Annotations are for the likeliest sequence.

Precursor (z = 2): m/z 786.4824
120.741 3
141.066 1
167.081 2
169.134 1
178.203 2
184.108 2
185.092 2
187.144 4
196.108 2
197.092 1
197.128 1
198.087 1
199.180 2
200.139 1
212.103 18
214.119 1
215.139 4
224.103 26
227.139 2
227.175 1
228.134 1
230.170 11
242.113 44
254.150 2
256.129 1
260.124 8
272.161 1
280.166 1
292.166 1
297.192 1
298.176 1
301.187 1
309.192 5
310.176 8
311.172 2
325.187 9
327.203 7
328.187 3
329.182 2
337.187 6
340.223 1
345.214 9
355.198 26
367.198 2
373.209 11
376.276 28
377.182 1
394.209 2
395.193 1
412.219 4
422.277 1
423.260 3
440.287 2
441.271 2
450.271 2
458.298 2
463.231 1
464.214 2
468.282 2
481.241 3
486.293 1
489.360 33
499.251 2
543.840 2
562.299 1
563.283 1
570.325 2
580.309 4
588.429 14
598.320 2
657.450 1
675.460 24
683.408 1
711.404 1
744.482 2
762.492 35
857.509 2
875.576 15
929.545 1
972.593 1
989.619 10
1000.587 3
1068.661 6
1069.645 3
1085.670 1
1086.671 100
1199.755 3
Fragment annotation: 376.276 y1 +K[TMT6plex], 489.360 y2 +L, 588.429 y3 +V, 675.460 y4 +S, 762.492 y5 +S, 875.576 y6 +L, 989.619 y7 +N, 1086.671 y8 +P, 543.840 y8^2+, 1199.755 y9 +I, 260.124 b3 +GTT, 373.209 b4 +L, 486.293 b5 +I, 657.450 y4-H2O, 744.482 y5-H2O, 972.593 y7-NH3, 1068.661 y8-H2O, 1069.645 y8-NH3, 141.066 b2-H2O, 242.113 b3-H2O, 355.198 b4-H2O, 468.282 b5-H2O, 345.214 a4, 458.298 a5, 184.108 internal PN-CO, 187.144 internal TL-CO, 197.128 internal TL-H2O, 199.180 internal LI-CO, 200.139 internal NL-CO, 212.103 internal PN, 215.139 internal TL, 227.175 internal LI, 228.134 internal NL, 325.187 internal IPN, 412.219 internal PNLS, 499.251 internal PNLSS, 598.320 internal PNLSSV, 230.170 whole tag
Proposed peptides: {"GTTLIPNLSSVLK[TMT6plex]": "almost certain"}
Chemical formula: C68[13C]4H127N16[15N]O21; Monoisotopic mass: 1570.9497 Da; Mass error: +0.3 ppm; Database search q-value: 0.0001; Neutral mass: 1570.950 Da; Residues the ladder does not order: G1-T3

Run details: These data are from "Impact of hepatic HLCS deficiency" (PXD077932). Sample origin: Mus musculus. Sample conditions: run type: fraction series; material: liver; genotype: Hlcs floxed; time: 24 h fasted; tmt mix: eGFP-injected control and iCre-injected Hlcs liver knockout; fraction: 9. Enzyme: trypsin. Mass spectrometer Orbitrap Fusion Lumos, fragmentation HCD.